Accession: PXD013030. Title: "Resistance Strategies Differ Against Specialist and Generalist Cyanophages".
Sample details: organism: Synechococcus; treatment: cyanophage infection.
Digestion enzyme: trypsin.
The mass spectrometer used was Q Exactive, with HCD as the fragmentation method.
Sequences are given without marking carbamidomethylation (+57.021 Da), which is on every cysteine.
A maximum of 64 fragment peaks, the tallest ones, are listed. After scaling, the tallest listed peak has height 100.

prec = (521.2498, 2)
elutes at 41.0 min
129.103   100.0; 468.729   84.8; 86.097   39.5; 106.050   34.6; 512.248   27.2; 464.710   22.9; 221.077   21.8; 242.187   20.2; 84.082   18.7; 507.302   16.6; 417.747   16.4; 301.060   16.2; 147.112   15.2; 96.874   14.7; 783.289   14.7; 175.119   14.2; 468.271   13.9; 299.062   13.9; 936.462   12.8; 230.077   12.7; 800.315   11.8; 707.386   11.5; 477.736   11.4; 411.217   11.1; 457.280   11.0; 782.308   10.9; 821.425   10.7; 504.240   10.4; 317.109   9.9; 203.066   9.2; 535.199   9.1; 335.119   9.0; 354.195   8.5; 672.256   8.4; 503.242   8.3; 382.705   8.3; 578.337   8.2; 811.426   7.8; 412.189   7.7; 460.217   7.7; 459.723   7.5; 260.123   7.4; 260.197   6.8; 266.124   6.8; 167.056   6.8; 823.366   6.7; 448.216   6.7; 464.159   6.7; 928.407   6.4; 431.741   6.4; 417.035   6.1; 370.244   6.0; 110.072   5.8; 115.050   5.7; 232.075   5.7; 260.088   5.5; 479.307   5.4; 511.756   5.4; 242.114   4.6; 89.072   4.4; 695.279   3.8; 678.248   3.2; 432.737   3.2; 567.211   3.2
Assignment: LKQHAEGGDS, confident
Calculated monoisotopic mass: 1040.4887 Da
Bond coverage: 9 of 9
Observed mass: 1040.485 Da
Cleavage: one end was not made by the enzyme
Residues whose order the peaks leave open: none
Peak identities: imm. K-NH3 = 84.082, imm. L/I = 86.097, y1 = 106.050, imm. H = 110.072, GG internal = 115.050, y2-H2O = 203.066, y2 = 221.077, GGD internal = 230.077, b2 = 242.187, y3-H2O = 260.088, QH internal = 266.124, y4-H2O = 317.109, y4 = 335.119, b6++ = 354.195, b3 = 370.244, b7++ = 382.705, b8++ = 411.217, b9-H2O++ = 459.723, b9-NH3++ = 460.217, y5 = 464.159, y9++ = 464.710, b9++ = 468.729, a4 = 479.307, b4 = 507.302, precursor-H2O++ = 512.248, y6 = 535.199, b5 = 578.337, y7 = 672.256, b6 = 707.386, y8-H2O = 782.308, y8-NH3 = 783.289, y8 = 800.315, b8 = 821.425, y9 = 928.407, b9 = 936.462